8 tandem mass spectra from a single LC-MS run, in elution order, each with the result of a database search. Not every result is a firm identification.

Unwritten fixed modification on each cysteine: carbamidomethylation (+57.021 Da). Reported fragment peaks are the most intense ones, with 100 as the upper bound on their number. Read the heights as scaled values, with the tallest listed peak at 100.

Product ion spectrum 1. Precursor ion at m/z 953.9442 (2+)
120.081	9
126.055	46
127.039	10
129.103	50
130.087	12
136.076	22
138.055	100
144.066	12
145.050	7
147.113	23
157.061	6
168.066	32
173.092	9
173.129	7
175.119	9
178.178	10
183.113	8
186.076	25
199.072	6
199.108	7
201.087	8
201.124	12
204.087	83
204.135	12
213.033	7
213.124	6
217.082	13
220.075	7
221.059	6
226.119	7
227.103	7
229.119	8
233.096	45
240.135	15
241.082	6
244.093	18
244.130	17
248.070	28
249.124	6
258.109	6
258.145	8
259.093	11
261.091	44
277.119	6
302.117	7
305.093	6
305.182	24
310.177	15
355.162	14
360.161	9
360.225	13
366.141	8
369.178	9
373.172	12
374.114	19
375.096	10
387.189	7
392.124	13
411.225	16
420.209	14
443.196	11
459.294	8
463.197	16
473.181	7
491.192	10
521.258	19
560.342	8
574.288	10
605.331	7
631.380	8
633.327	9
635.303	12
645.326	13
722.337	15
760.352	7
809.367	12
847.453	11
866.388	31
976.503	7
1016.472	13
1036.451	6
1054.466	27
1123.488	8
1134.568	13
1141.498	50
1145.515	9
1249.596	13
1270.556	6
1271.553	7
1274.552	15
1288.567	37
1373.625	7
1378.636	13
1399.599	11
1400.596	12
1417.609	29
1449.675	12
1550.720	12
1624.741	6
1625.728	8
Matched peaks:
* 120.081 = immonium F
* 129.103 = y1-H2O+
* 130.087 = y1-NH3+
* 136.076 = immonium Y
* 147.113 = y1+
* 240.135 = b2-H2O+
* 258.145 = b2+
* 310.177 = y2+
* 369.178 = b3-H2O+
* 387.189 = b3+
* 411.225 = y3+
* 574.288 = y4+
* 605.331 = a5+
* 633.327 = b5+
* 645.326 = y5+
* 760.352 = y6+
* 1016.472 = y9+
* 1145.515 = y10+
* 1274.552 = y11+
* 1373.625 = y12+
Top hit: KEEFVQ[+0.9840]EGAQDAYTYK [high]

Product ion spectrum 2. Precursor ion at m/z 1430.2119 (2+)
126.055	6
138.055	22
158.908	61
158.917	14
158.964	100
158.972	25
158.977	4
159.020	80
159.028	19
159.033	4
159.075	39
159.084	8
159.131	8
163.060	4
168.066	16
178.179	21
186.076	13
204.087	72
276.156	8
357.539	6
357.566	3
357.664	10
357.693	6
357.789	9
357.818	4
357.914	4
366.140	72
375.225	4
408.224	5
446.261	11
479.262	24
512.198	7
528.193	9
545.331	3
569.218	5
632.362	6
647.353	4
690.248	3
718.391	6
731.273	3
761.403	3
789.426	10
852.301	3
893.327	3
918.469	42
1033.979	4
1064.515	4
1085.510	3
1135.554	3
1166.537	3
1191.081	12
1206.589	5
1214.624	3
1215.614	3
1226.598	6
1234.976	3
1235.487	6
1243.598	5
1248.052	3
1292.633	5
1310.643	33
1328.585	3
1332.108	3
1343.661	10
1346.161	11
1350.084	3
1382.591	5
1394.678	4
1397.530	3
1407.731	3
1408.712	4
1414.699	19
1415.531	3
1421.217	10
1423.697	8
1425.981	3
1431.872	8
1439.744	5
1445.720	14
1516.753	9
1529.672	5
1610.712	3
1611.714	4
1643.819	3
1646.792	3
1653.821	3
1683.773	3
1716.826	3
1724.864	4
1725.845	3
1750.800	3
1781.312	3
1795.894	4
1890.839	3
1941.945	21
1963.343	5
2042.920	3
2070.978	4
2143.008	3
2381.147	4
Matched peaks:
* 276.156 = y2+
* 375.225 = y3+
* 408.224 = b5+
* 446.261 = y4+
* 479.262 = b6+
* 545.331 = y5+
* 632.362 = y6+
* 647.353 = b8+
* 718.391 = b9+
* 761.403 = y7+
* 789.426 = b10+
* 918.469 = b11+
* 1064.515 = y10+
* 1135.554 = y11+
* 1191.081 = y25++
* 1206.589 = y12+
* 1214.624 = b14+
* 1226.598 = y26++
* 1310.643 = y28++
* 1343.661 = b15+
* 1346.161 = y29++
* 1394.678 = y30++
* 1414.699 = b16+
* 1445.720 = y15+
* 1516.753 = y16+
* 1653.821 = b19+
* 1716.826 = y18+
* 1724.864 = b20+
* 1795.894 = b21+
* 1941.945 = y20+
* 2070.978 = y21+
* 2381.147 = y25+
Top hit: APAPAAPAAAEPQAEAPAAAASSEQ[+0.9840]SVAVKE [very high]

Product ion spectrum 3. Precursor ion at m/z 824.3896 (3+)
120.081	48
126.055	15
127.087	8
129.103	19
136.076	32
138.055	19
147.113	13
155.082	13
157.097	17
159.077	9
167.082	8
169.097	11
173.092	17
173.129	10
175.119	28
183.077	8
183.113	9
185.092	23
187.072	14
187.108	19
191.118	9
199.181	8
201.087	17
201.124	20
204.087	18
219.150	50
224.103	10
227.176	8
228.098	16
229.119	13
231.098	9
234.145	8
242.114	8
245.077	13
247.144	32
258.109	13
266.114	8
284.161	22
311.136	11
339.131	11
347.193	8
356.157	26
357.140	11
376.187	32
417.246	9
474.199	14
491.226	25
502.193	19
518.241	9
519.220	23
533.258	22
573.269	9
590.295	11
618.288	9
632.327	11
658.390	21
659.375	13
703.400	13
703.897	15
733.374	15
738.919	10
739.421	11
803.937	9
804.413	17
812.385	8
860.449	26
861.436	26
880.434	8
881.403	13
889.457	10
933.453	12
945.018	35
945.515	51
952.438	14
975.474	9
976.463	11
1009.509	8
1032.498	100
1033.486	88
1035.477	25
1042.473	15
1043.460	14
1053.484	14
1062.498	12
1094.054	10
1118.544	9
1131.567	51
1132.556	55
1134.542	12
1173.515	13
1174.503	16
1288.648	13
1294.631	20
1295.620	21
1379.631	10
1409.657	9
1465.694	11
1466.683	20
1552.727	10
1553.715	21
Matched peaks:
* 129.103 = y1-H2O+
* 147.113 = y1+
* 173.129 = a2+
* 183.113 = b2-H2O+
* 201.124 = b2+
* 347.193 = y3+
* 518.241 = b10-H2O++
* 533.258 = y5+
* 632.327 = y6+
* 733.374 = y7+
* 804.413 = y8+
* 881.403 = b8+
* 933.453 = y9+
* 952.438 = b9+
* 1035.477 = b10-H2O+
* 1053.484 = b10+
* 1062.498 = y10+
* 1134.542 = b11-H2O+
* 1409.657 = b14+
Top hit: VTVDHAEEATVGQ[+0.9840]AEEATVGQ[+0.9840]AEK [high]

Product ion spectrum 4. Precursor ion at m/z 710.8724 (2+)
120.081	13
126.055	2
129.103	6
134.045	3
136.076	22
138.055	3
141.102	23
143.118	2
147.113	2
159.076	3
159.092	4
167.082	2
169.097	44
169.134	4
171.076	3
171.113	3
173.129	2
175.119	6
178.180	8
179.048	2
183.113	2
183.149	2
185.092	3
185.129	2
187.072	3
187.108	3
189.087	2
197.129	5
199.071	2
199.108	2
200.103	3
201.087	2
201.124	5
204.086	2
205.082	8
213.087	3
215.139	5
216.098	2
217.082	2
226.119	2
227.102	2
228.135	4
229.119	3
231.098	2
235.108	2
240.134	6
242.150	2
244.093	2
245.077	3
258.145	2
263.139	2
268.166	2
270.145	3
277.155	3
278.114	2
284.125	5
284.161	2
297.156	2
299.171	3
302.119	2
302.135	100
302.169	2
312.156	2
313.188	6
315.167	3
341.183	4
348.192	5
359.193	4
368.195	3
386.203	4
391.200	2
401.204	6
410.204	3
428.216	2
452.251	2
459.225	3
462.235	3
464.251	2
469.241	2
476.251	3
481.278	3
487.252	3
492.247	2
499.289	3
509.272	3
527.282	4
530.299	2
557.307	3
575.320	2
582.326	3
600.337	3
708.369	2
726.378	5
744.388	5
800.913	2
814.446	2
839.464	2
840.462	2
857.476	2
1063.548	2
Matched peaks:
* 134.045 = y1+
* 136.076 = immonium Y
* 187.072 = y2-H2O+
* 205.082 = y2+
* 240.134 = b3-H2O+
* 258.145 = b3+
* 268.166 = internal VPA
* 284.125 = y3-H2O+
* 284.161 = internal SIT-H2O
* 297.156 = internal SVQ-H2O
* 299.171 = internal VQA
* 302.135 = y3+
* 302.169 = internal SIT
* 313.188 = internal QAI
* 315.167 = internal SVQ
* 341.183 = b4-H2O+
* 348.192 = internal AIY
* 359.193 = b4+
* 386.203 = internal SVQA
* 401.204 = y4+
* 428.216 = b5-H2O+
* 476.251 = internal QAIY
* 527.282 = b6-H2O+
* 726.378 = b8-H2O+
* 744.388 = b8+
* 839.464 = b9-H2O+
* 840.462 = b9-H2O+ iso1
* 857.476 = b9+
Top hit: GSITSVQAIYVPAD [very high]

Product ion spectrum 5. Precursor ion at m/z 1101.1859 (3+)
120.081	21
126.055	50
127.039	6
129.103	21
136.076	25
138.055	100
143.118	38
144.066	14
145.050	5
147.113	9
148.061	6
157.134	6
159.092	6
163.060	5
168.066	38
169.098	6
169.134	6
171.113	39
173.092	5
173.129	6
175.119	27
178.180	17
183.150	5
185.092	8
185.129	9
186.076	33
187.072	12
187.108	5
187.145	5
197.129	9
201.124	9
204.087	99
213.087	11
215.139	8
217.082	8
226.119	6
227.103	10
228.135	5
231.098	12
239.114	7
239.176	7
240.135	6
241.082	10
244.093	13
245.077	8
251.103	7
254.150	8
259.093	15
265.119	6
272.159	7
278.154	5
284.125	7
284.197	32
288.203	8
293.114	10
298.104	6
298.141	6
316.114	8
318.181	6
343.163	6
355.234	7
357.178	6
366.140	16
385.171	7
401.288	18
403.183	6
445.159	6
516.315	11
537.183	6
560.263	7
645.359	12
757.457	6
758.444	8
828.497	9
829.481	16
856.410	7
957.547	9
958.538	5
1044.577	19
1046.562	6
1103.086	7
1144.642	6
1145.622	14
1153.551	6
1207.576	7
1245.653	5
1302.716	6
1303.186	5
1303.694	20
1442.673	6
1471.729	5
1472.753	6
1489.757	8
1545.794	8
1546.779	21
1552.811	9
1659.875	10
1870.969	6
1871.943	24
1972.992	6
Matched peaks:
* 143.118 = a2+
* 171.113 = b2+
* 175.119 = y1+
* 228.135 = internal IGG
* 244.093 = internal GGQ[+0.9840]
* 254.150 = internal LAS-H2O
* 272.159 = internal LAS
* 284.197 = b3+
* 288.203 = y2+
* 343.163 = internal DIGG
* 355.234 = b4+
* 357.178 = internal IGGQ[+0.9840]
* 401.288 = y3+
* 516.315 = y4+
* 645.359 = y5+
* 758.444 = y6+
* 829.481 = y7+
* 957.547 = y8+
* 1044.577 = y9+
* 1145.622 = y10+
* 1303.694 = y12+
* 1471.729 = y14-H2O+
* 1489.757 = y14+
* 1546.779 = y15+
* 1659.875 = y16+
* 1871.943 = y18+
* 1972.992 = y19+
Top hit: AVLASM[+15.9949]DNENMHTPDIGGQ[+0.9840]GTTSQAIQ[+0.9840]DIIR [low]; AVLASMDNENM[+15.9949]HTPDIGGQ[+0.9840]GTTSQAIQ[+0.9840]DIIR [very low]

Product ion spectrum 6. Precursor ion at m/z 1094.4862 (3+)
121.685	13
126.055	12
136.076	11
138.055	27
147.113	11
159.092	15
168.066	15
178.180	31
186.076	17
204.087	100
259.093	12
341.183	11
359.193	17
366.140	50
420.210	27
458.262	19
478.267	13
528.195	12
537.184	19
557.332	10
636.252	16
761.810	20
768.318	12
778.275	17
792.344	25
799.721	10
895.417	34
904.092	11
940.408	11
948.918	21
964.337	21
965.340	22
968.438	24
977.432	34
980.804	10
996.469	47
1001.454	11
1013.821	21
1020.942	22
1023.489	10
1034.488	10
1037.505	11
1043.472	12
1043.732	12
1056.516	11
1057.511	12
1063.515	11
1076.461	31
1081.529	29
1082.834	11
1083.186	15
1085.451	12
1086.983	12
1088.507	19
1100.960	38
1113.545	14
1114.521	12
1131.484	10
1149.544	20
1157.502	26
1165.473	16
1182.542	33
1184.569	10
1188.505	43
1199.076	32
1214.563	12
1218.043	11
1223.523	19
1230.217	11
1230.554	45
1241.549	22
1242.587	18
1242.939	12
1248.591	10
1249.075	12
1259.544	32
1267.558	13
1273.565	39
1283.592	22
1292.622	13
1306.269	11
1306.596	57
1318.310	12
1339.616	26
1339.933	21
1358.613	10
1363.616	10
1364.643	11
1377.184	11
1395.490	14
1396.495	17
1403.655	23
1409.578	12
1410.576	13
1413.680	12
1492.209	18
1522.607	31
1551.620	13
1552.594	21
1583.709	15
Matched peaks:
* 136.076 = immonium Y
* 147.113 = y1+
* 159.092 = immonium W
* 420.210 = y4+
* 768.318 = b7+
* 895.417 = y9+
* 940.408 = y18-NH3++
* 948.918 = y18++
* 968.438 = b9+
* 977.432 = y19++
* 996.469 = y10+
* 1020.942 = y20++
* 1063.515 = b10-H2O+
* 1081.529 = b10+
* 1100.960 = y21++
* 1157.502 = y22++
* 1182.542 = y11+
* 1241.549 = b11+
* 1283.592 = y12+
* 1583.709 = y15+
Top hit: VFDAGDYSLLCSGPSEN[+0.9840]GQTWTGGDFVSADK [moderate]; VFDAGDYSLLCSGPSENGQ[+0.9840]TWTGGDFVSADK [very low]

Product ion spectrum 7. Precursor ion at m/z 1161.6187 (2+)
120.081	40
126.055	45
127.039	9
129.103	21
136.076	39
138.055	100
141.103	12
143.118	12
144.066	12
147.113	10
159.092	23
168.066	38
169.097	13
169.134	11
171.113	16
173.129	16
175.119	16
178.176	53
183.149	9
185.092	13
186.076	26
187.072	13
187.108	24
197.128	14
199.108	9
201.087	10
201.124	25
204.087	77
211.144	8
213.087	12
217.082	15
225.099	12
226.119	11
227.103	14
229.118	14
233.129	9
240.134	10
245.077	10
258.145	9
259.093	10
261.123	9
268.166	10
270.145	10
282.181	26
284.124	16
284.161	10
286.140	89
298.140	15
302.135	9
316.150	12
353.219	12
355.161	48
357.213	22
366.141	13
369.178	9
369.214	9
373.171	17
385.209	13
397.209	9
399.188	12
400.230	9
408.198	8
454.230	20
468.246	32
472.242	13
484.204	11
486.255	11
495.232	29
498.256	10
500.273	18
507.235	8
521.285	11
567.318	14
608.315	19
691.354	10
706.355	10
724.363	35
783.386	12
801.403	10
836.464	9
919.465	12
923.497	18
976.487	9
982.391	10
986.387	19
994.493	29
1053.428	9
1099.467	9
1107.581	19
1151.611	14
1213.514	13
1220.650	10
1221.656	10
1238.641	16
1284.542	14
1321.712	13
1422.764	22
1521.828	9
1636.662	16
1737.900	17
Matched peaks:
* 143.118 = a2+
* 171.113 = b2+
* 187.072 = y2-H2O+
* 258.145 = a3+
* 284.124 = internal DVS-H2O
* 284.161 = internal SPV
* 286.140 = b3+
* 298.140 = internal SEV-H2O
* 302.135 = internal DVS
* 316.150 = internal SEV
* 357.213 = a4+
* 373.171 = internal ADVS
* 385.209 = b4+
* 408.198 = internal GNVH
* 454.230 = b5-H2O+
* 472.242 = b5+
* 500.273 = y5+
* 567.318 = b6-H2O+
* 706.355 = y7-H2O+
* 724.363 = y7+
* 783.386 = b8-H2O+
* 801.403 = b8+
* 919.465 = y9-H2O+
* 976.487 = y10-H2O+
* 994.493 = y10+
* 1107.581 = y11+
* 1321.712 = y13+
* 1422.764 = y14+
* 1521.828 = y15+
* 1737.900 = y17+
Top hit: VADVSISEVTTLLGNVHSPVVEG [very high]

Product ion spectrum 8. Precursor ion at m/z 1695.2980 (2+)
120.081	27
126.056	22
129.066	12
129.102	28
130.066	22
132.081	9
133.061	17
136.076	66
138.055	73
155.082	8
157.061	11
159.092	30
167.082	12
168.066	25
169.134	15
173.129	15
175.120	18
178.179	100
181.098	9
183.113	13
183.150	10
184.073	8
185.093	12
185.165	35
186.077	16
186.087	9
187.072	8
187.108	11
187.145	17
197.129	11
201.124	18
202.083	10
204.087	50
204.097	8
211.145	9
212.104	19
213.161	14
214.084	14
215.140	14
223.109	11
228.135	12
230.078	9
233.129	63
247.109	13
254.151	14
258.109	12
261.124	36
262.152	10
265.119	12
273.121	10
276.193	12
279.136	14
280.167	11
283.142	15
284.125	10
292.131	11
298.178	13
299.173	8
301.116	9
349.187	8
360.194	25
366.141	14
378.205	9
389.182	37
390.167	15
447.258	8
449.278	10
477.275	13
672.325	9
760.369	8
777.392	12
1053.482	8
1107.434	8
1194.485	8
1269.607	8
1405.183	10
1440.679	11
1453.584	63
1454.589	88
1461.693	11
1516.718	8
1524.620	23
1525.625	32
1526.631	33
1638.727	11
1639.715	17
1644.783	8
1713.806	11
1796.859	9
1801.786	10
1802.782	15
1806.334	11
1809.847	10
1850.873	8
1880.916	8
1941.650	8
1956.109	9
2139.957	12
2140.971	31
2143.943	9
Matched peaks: nothing assigned
Top hit: unidentified

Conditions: Conditions of this sample: organism: Mus musculus; material: brain; treatment: sialidase. Proteolysis: trypsin. Which instrument and fragmentation? Orbitrap Fusion Lumos and HCD.